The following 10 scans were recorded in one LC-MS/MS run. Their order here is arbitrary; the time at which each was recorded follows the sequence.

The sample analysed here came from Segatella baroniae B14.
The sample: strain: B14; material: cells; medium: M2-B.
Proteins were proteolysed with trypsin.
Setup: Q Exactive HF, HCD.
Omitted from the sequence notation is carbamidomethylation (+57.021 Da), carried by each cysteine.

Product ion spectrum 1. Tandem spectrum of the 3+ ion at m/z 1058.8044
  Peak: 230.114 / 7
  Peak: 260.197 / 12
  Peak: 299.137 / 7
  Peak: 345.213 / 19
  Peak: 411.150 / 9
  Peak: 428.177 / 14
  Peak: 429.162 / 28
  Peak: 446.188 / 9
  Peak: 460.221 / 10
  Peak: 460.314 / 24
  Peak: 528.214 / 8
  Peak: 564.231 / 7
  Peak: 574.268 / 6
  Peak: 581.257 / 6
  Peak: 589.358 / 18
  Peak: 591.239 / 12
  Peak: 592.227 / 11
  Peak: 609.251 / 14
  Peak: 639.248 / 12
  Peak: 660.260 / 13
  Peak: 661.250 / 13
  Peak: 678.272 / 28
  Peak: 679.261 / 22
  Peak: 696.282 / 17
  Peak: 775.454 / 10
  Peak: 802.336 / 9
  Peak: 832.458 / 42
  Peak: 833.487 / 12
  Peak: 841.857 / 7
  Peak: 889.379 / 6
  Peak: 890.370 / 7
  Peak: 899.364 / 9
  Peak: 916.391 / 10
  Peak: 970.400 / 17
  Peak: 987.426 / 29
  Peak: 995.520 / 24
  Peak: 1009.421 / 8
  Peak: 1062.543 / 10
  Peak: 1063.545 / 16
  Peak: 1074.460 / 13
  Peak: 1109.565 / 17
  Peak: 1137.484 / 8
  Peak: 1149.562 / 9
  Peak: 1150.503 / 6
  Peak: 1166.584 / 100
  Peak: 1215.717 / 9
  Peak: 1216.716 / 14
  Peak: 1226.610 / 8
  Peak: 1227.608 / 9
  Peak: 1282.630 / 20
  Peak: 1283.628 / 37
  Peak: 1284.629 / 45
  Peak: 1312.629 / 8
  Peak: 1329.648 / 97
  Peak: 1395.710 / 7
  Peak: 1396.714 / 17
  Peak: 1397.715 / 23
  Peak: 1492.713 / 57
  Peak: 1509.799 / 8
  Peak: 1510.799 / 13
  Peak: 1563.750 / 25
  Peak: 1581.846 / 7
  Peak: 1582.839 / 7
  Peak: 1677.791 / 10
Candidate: QTTDYSPSFQNNNNAYYGNYGWESILK - confident
What each peak is: b2 (230.114); y2 (260.197); b4-H2O (428.177); b4-NH3 (429.162); b4 (446.188); int. PSFQ (460.221); y4 (460.314); a5 (581.257); y5 (589.358); b5-H2O (591.239); b5-NH3 (592.227); b5 (609.251); b6-H2O (678.272); b6-NH3 (679.261); b6 (696.282); y7 (832.458); y8 (995.520); b9-H2O (1009.421); y9 (1109.565); b10-H2O (1137.484); y10-NH3 (1149.562); y10 (1166.584); y11-NH3 (1312.629); y11 (1329.648); y12 (1492.713); y13 (1563.750); y14 (1677.791)
Retention time: 77.1 min

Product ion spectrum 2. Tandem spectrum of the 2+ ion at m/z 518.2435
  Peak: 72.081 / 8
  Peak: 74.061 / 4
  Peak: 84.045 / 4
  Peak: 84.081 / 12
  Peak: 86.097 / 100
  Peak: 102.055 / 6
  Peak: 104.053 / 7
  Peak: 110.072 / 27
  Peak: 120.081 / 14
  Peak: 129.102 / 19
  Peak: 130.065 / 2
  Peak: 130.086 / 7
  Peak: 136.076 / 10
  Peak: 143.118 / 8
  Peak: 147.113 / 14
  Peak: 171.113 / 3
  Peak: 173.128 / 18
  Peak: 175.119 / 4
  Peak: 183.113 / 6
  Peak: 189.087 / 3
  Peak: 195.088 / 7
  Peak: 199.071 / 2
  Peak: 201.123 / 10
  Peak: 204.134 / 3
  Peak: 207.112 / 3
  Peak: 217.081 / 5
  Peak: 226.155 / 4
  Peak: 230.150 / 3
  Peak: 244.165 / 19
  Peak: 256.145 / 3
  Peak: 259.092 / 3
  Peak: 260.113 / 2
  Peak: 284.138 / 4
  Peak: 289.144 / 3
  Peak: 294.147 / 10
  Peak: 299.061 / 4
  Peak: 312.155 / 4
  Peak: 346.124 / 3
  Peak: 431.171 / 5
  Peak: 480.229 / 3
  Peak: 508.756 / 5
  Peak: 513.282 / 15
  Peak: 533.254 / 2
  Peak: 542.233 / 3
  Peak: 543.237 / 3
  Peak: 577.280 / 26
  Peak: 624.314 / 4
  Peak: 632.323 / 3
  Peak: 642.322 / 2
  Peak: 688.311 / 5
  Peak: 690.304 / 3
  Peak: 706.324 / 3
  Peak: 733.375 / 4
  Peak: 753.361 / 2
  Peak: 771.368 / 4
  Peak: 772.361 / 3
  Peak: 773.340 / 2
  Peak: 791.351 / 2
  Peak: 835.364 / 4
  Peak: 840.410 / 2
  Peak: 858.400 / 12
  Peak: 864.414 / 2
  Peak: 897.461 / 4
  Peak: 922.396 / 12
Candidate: ISEEPWM[Oxidation]K - confident
What each peak is: Imm-E-H2O (84.045); Imm-K-NH3 (84.081); Imm-L/I (86.097); Imm-E (102.055); Imm-M (104.053); y1-H2O (129.102); y1-NH3 (130.086); y1 (147.113); a2 (173.128); b2-H2O (183.113); int. SE-CO (189.087); int. SE-H2O (199.071); b2 (201.123); int. SE (217.081); y2-CH4SO (230.150); int. PW-CO (256.145); int. EE (259.092); int. PW (284.138); y4++ (289.144); y2 (294.147); b3-H2O (312.155); int. SEE (346.124); int. PWM[Oxidation] (431.171); y3 (480.229); y4-CH4SO (513.282); y4 (577.280); y5-CH4SO (642.322); y5-H2O (688.311); y5 (706.324); y6-CH4SO (771.368); y6 (835.364); y7-CH4SO (858.400); y7 (922.396)
Likely co-fragmented peptide: GLMTVEEAGK/2 at m/z 517.76, with b2 (171.113); y2 (204.134); y5 (533.254); y6 (632.323); y7 (733.375); y8 (864.414)
Retention time: 45.5 min

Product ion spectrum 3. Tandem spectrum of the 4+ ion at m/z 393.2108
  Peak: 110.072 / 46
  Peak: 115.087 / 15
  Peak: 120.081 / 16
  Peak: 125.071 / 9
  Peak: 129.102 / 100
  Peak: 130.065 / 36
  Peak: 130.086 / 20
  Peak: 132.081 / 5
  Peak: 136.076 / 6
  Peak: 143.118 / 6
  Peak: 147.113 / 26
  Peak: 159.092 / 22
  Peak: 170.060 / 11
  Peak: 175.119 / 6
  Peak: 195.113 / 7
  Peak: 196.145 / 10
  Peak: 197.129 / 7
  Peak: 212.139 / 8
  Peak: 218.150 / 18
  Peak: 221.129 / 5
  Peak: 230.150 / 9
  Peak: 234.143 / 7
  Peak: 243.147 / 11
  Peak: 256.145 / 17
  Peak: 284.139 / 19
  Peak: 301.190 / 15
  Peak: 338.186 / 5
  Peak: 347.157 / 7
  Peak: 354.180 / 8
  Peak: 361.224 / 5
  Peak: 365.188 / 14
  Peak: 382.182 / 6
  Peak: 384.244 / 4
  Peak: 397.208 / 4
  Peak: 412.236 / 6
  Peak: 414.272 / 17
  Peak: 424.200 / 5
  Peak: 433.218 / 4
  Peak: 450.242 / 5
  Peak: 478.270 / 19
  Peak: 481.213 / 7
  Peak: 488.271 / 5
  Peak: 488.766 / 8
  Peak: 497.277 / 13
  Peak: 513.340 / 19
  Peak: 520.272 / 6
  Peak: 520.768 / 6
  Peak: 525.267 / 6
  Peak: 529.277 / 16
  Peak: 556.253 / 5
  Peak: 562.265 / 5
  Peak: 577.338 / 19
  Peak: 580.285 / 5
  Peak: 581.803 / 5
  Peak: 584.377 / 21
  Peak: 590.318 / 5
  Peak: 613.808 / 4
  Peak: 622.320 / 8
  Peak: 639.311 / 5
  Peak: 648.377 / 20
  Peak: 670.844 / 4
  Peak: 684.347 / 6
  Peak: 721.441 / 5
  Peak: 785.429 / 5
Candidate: TKPWGTNHAVLM[Oxidation]AK - confident
What each peak is: Imm-H (110.072); y1-H2O (129.102); y1-NH3 (130.086); y1 (147.113); Imm-W (159.092); b2-H2O (212.139); y2 (218.150); b2 (230.150); y3-CH4SO (301.190); y3 (365.188); int. KPW (412.236); y4-CH4SO (414.272); y8++ (450.242); y4 (478.270); y10-CH4SO++ (497.277); y5-CH4SO (513.340); y10-H2O++ (520.272); y10-NH3++ (520.768); y10++ (529.277); int. PWGTN (556.253); y5 (577.338); y6-CH4SO (584.377); y11-CH4SO++ (590.318); y11-NH3++ (613.808); y11++ (622.320); y6 (648.377); y12++ (670.844); y7 (785.429)
Retention time: 38.8 min

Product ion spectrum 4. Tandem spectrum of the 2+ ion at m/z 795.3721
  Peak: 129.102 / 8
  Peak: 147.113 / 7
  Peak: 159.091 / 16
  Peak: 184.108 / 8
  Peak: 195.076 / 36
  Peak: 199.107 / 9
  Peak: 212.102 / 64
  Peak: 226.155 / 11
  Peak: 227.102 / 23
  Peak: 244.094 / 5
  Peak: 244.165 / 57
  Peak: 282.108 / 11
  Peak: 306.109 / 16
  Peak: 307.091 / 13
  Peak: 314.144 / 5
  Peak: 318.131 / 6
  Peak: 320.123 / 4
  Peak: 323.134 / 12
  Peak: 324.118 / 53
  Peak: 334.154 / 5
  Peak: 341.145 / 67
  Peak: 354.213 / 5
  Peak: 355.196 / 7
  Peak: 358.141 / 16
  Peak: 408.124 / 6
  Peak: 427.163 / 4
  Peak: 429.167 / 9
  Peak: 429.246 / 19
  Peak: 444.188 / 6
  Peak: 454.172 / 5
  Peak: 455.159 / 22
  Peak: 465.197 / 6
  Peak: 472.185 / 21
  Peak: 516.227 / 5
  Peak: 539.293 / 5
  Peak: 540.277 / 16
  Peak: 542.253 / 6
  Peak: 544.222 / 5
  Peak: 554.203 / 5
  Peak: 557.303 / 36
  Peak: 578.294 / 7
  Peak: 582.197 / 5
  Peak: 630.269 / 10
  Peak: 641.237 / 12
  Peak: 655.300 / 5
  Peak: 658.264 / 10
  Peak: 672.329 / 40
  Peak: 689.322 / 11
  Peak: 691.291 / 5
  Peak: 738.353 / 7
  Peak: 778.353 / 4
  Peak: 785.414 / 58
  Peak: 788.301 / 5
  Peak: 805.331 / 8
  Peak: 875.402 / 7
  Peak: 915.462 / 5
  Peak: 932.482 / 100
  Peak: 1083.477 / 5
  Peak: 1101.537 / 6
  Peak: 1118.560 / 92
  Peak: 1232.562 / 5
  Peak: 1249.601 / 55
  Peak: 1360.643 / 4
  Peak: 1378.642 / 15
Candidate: NPEMWFLDQGQPK - confident
What each peak is: y1-H2O (129.102); y1 (147.113); Imm-W (159.091); a2 (184.108); b2-NH3 (195.076); int. PE-CO (199.107); b2 (212.102); y2-H2O (226.155); int. PE (227.102); int. DQ (244.094); y2 (244.165); int. QGQ (314.144); b3-H2O (323.134); b3-NH3 (324.118); int. WF (334.154); b3 (341.145); y3-H2O (354.213); y3-NH3 (355.196); int. PEM (358.141); y4 (429.246); a4 (444.188); b4-H2O (454.172); b4-NH3 (455.159); int. MWF (465.197); b4 (472.185); y5-NH3 (540.277); int. PEMW (544.222); y5 (557.303); a5 (630.269); b5-NH3 (641.237); y6-NH3 (655.300); b5 (658.264); y6 (672.329); int. PEMWF (691.291); y12++ (738.353); y7 (785.414); b6-NH3 (788.301); b6 (805.331); y8-NH3 (915.462); y8 (932.482); y9-NH3 (1101.537); y9 (1118.560); y10 (1249.601); y11-H2O (1360.643); y11 (1378.642)
Retention time: 71.8 min

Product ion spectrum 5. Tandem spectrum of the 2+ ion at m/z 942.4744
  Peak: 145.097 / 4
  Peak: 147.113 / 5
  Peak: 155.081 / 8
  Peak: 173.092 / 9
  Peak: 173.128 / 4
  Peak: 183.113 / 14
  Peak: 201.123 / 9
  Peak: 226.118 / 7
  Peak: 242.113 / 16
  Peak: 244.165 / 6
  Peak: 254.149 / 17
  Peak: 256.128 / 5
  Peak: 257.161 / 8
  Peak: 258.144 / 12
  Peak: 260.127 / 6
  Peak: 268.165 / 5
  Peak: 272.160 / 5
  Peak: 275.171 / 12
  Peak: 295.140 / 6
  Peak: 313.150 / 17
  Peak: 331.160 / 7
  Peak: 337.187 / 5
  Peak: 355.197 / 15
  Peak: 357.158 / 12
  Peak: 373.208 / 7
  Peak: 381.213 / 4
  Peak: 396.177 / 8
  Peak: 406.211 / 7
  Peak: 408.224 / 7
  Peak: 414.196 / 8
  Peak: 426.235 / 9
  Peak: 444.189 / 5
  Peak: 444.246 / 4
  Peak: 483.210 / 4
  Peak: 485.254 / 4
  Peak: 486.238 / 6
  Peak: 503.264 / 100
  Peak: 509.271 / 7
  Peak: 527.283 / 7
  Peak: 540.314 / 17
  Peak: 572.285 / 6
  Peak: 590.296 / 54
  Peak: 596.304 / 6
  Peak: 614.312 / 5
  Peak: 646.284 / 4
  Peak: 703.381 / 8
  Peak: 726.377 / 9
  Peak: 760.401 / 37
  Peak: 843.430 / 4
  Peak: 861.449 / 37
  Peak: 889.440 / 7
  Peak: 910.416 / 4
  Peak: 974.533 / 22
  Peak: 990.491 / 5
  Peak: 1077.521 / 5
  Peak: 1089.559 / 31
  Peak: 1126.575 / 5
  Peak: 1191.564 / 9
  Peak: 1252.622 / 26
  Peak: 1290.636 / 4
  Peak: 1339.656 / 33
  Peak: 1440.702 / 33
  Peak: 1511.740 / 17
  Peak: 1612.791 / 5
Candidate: LSATATSYDLTGLSPMQK - confident
What each peak is: int. AT-CO (145.097); y1 (147.113); int. AT-H2O (155.081); int. AT (173.092); a2 (173.128); b2-H2O (183.113); b2 (201.123); a3 (244.165); b3-H2O (254.149); y2-H2O (257.161); y2-NH3 (258.144); b3 (272.160); y2 (275.171); int. SATA (331.160); b4-H2O (355.197); int. PMQ (357.158); b4 (373.208); y3 (406.211); b5-H2O (426.235); int. SPMQ (444.189); b5 (444.246); y4-H2O (485.254); y4-NH3 (486.238); y4 (503.264); b6-H2O (527.283); y5-H2O (572.285); y5 (590.296); b7-H2O (614.312); y6 (703.381); y7 (760.401); y8 (861.449); b9 (910.416); y9 (974.533); y10 (1089.559); y11 (1252.622); y12 (1339.656); y13 (1440.702); y14 (1511.740); y15 (1612.791)
Retention time: 64.4 min

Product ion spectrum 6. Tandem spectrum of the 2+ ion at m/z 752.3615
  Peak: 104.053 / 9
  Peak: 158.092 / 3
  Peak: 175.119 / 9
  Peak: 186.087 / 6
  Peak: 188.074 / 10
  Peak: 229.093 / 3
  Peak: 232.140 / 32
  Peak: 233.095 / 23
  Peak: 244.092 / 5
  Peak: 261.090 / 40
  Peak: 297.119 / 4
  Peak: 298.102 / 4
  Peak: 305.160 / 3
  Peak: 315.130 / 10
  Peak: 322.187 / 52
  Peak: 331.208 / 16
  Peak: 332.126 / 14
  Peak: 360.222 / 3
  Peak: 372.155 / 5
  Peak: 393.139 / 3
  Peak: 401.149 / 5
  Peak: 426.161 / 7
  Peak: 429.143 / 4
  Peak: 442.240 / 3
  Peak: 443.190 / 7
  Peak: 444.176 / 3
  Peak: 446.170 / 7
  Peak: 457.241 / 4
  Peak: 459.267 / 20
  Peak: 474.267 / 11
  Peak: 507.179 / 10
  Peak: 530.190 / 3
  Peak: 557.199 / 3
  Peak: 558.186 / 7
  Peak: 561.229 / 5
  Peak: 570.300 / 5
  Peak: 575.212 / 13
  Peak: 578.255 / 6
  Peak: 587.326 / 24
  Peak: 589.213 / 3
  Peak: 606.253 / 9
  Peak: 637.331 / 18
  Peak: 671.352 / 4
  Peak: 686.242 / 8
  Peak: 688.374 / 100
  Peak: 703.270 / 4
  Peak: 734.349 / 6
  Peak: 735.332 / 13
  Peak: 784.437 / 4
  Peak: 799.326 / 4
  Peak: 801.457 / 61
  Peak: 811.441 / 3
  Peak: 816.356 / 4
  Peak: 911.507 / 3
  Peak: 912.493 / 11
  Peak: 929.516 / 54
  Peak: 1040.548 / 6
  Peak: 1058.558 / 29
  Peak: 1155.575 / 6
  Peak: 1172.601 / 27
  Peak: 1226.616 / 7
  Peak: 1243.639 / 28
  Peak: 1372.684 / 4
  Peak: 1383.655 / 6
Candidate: MEANEQITQQVGR - confident
What each peak is: Imm-M (104.053); y1-NH3 (158.092); y1 (175.119); int. AN (186.087); y2 (232.140); a2 (233.095); int. NE (244.092); b2 (261.090); int. EAN-H2O (297.119); int. EAN (315.130); y3 (331.208); b3 (332.126); b4-NH3 (429.143); y4-NH3 (442.240); int. ANEQ (443.190); b4 (446.170); int. TQQV (457.241); y4 (459.267); b5-H2O (557.199); b5-NH3 (558.186); y5-NH3 (570.300); b5 (575.212); y5 (587.326); y6-NH3 (671.352); b6-NH3 (686.242); y6 (688.374); b6 (703.270); y7-NH3 (784.437); b7-NH3 (799.326); y7 (801.457); b7 (816.356); y8-H2O (911.507); y8-NH3 (912.493); y8 (929.516); y9-H2O (1040.548); y9 (1058.558); y10-NH3 (1155.575); y10 (1172.601); y11-NH3 (1226.616); y11 (1243.639); y12 (1372.684)
Retention time: 43.0 min

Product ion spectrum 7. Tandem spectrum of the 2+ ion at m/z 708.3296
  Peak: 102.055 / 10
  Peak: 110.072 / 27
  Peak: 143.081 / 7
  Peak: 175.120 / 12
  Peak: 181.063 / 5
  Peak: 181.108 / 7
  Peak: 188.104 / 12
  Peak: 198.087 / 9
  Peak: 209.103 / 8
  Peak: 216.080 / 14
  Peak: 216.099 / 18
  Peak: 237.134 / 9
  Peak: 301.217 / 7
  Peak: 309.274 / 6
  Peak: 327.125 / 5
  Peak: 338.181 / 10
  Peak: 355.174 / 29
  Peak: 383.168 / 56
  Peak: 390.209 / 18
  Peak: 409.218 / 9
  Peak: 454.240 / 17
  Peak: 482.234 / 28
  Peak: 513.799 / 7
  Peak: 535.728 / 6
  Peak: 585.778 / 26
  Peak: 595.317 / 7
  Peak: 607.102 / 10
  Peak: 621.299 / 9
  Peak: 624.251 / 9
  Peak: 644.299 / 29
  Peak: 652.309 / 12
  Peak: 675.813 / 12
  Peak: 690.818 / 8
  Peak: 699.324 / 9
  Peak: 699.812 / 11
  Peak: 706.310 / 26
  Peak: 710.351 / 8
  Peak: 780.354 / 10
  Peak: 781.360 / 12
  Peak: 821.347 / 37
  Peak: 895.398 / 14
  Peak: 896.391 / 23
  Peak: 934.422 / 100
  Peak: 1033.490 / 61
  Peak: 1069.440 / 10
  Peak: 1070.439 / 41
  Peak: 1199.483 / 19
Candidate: SSAHVLDNSDNTR - confident
What each peak is: Imm-H (110.072); y1 (175.120); int. AH-CO (181.108); int. NT-CO (188.104); int. NT-H2O (198.087); int. AH (209.103); int. NT (216.099); int. HV (237.134); a4 (355.174); b4 (383.168); y3 (390.209); a5 (454.240); b5 (482.234); y10++ (585.778); b6 (595.317); y11++ (621.299); p-H2O++ (699.324); p-NH3++ (699.812); y6 (706.310); b7 (710.351); y7 (821.347); y8 (934.422); y9 (1033.490)
Retention time: 27.1 min

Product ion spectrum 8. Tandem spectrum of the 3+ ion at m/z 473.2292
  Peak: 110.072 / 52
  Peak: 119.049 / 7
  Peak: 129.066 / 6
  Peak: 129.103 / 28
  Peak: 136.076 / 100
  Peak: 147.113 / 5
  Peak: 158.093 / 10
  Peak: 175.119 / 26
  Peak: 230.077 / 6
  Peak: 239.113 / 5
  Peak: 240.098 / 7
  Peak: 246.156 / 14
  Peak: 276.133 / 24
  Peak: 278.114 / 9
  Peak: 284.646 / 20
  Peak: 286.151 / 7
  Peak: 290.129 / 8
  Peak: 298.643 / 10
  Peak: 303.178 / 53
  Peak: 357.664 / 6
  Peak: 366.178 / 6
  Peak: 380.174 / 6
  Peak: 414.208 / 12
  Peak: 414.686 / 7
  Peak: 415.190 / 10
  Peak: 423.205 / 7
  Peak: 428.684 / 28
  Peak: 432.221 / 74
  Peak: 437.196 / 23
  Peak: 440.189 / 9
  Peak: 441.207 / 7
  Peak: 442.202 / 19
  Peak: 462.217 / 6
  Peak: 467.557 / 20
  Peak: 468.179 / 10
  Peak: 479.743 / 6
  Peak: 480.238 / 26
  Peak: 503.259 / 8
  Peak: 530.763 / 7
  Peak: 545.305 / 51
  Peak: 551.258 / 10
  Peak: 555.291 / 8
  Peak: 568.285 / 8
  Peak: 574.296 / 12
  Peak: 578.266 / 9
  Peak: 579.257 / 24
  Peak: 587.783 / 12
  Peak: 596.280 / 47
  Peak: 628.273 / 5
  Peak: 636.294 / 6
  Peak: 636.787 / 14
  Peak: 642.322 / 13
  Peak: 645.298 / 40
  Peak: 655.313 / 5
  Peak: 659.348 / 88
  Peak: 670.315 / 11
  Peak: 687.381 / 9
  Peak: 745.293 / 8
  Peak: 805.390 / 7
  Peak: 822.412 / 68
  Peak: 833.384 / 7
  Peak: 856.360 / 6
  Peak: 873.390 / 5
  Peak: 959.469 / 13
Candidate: KDNTHYNIEGAR - fairly confident
What each peak is: Imm-H (110.072); int. GA (129.066); Imm-Y (136.076); y1-NH3 (158.093); y1 (175.119); int. DN (230.077); int. TH (239.113); y2 (246.156); int. YN (278.114); y3-NH3 (286.151); b5-NH3++ (290.129); b5++ (298.643); y3 (303.178); b6++ (380.174); y4-H2O (414.208); y4-NH3 (415.190); b7-NH3++ (428.684); y4 (432.221); b7++ (437.196); b4-H2O (441.207); p-NH3+++ (467.557); y8++ (480.238); y9++ (530.763); y5 (545.305); a5 (568.285); b5-H2O (578.266); b5-NH3 (579.257); y10++ (587.783); b5 (596.280); y11-H2O++ (636.294); y11-NH3++ (636.787); y6-NH3 (642.322); y11++ (645.298); y6 (659.348); y7-NH3 (805.390); y7 (822.412); b7-NH3 (856.360); b7 (873.390); y8 (959.469)
Retention time: 29.8 min

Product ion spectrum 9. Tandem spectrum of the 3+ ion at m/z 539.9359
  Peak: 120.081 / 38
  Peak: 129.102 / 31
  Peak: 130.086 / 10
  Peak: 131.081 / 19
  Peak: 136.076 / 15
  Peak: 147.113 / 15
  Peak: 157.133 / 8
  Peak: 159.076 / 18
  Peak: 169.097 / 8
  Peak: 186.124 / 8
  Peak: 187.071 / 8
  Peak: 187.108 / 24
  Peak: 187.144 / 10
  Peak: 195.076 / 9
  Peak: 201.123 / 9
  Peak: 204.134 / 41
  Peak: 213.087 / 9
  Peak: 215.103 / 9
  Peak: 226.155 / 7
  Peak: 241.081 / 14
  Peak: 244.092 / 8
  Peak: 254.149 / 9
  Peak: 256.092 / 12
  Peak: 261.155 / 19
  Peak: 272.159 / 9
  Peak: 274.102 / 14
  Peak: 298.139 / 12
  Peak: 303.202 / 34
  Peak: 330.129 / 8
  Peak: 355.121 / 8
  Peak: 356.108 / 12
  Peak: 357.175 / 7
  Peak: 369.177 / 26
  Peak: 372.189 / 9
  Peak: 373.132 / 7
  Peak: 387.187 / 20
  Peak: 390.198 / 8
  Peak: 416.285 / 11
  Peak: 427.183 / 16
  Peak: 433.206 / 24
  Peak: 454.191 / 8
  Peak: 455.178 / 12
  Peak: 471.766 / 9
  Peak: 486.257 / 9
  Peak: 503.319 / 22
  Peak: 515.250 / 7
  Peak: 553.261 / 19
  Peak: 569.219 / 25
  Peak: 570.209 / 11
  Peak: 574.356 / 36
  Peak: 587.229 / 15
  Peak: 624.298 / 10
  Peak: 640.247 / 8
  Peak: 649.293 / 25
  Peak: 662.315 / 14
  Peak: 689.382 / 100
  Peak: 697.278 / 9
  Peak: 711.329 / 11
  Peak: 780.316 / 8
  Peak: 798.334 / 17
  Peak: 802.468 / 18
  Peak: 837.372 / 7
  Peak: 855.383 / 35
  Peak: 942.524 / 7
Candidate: QEDVDAGTIDASLVGK - confident
What each peak is: y1-H2O (129.102); y1-NH3 (130.086); y1 (147.113); y2-H2O (186.124); int. DA (187.071); y2-NH3 (187.108); int. SL (201.123); y2 (204.134); int. DV (215.103); b2-NH3 (241.081); int. DAG (244.092); int. DAS-H2O (256.092); int. DAS (274.102); y3 (303.202); int. DVD (330.129); b3-H2O (355.121); b3-NH3 (356.108); b3 (373.132); int. GTID (387.187); y4 (416.285); b4-H2O (454.191); b4-NH3 (455.178); y10-H2O++ (471.766); y5 (503.319); b5-H2O (569.219); b5-NH3 (570.209); y6 (574.356); b5 (587.229); y7 (689.382); b7-H2O (697.278); y8 (802.468); y10-H2O (942.524)
Likely co-fragmented peptide: SAIENFVGSSAYENK/3 at m/z 539.26, with b2 (159.076); y2 (261.155); b3 (272.159); y3 (390.198); y4 (553.261); y5 (624.298); b6 (662.315); y6 (711.329); y8 (855.383)
Retention time: 57.2 min

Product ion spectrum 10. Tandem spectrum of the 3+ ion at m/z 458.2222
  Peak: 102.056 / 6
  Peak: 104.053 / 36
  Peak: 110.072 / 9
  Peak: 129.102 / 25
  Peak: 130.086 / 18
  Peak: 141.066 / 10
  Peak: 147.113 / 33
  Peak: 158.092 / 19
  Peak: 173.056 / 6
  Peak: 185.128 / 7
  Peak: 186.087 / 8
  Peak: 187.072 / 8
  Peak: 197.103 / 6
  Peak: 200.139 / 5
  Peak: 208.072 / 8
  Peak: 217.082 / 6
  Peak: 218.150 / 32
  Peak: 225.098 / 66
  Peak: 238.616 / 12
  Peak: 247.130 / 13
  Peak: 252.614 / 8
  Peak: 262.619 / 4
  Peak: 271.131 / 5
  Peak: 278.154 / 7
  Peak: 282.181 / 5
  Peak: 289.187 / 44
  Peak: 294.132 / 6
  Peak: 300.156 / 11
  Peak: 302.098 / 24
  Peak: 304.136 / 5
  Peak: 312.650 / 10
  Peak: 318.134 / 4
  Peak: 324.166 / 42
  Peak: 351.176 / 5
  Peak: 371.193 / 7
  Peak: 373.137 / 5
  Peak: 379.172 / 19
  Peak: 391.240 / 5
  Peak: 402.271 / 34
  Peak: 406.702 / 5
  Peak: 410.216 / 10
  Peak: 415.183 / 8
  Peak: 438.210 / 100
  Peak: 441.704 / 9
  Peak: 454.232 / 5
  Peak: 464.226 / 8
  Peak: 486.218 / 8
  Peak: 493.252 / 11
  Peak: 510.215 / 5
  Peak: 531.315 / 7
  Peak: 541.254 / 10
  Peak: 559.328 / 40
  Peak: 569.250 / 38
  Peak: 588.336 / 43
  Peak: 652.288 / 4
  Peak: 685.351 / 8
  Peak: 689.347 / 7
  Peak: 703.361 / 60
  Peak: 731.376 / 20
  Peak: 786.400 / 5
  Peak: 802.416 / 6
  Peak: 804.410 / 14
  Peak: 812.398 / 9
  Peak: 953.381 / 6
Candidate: SHVNMTDGEIAAK - confident
What each peak is: Imm-E (102.056); Imm-M (104.053); Imm-H (110.072); y1-H2O (129.102); y1-NH3 (130.086); y1 (147.113); int. DG (173.056); int. IA (185.128); int. GE (187.072); a2 (197.103); y2-H2O (200.139); int. TD (217.082); y2 (218.150); b2 (225.098); y3 (289.187); int. GEI (300.156); int. DGE (302.098); b3 (324.166); int. HVN (351.176); int. GEIA (371.193); y4 (402.271); a4 (410.216); int. DGEI (415.183); b4 (438.210); y5 (531.315); a5 (541.254); b5 (569.250); y6 (588.336); b6-H2O (652.288); y7-H2O (685.351); y7 (703.361); y8-H2O (786.400); y8 (804.410); b9-H2O (953.381)
Likely co-fragmented peptide: NAGDPALMK/2 at m/z 458.73, with b2 (186.087); y2 (278.154); y3 (391.240); y5 (559.328); y7 (731.376); y8 (802.416)
Retention time: 36.2 min